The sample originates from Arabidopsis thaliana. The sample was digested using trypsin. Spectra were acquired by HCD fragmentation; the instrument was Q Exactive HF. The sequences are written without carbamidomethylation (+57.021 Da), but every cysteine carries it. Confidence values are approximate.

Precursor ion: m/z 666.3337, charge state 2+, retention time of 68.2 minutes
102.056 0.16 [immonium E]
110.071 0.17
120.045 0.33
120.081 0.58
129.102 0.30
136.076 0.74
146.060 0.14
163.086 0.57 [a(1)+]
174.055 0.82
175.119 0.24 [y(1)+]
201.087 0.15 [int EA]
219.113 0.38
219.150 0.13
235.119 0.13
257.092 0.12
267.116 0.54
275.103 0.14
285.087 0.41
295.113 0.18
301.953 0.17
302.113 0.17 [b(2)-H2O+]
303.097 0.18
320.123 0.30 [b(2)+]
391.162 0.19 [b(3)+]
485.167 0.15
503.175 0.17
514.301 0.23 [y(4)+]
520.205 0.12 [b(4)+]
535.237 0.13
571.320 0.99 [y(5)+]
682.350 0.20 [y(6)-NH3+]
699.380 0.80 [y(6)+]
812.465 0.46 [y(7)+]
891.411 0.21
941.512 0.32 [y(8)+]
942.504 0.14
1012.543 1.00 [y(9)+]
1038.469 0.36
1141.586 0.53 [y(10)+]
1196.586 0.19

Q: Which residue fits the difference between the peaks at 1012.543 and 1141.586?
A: Observed difference: 129.043. Matching residue: glutamate (E). Residue mass: 129.043.

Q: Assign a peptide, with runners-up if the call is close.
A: W(kyn)EAEIQGPLER
Estimated probability: 0.90